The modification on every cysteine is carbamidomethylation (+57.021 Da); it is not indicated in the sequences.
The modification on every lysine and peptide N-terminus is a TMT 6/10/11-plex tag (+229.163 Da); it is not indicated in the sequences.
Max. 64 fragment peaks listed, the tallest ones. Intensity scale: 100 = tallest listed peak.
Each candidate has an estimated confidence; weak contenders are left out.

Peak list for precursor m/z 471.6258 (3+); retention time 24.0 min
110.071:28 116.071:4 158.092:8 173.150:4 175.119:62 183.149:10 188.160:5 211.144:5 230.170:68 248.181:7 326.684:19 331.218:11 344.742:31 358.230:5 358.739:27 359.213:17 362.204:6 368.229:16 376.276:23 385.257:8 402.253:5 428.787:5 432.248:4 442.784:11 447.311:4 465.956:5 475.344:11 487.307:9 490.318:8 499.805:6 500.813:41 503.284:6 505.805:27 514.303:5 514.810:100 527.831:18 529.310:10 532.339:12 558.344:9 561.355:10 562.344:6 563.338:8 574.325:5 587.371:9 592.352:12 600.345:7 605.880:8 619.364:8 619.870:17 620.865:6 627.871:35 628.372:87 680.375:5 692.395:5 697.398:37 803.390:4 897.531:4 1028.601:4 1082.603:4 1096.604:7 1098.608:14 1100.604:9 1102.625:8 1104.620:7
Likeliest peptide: EKPAGSPIR
Certainty: 99%
Mods: only the fixed ones | Precursor error: +0.2 ppm | Share of listed intensity explained: 47%
Peak annotations: y1 175.119, y3 385.257, y5 529.310, y6 600.345, y7 697.398, y8++ 527.831, b1 359.213, b2++ 358.739, b4++ 442.784, b6 1028.601, b6++ 514.810, b7++ 563.338, y1-NH3 158.092, y3-NH3 368.229, y7-NH3 680.375, b6-H2O++ 505.805, a1 331.218, parent-NH3+++ 465.956, internal PI-CO 183.149, internal PI 211.144, intact tag 230.170

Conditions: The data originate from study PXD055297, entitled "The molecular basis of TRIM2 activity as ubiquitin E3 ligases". The study's record names Homo sapiens and Mus musculus. Sample details: method: TMT isobaric labelling, high pH reversed-phase fractionation, nanoLC-MS/MS DDA; fraction: fraction 11. The peptides come from proteins digested with trypsin. Fragmentation by HCD.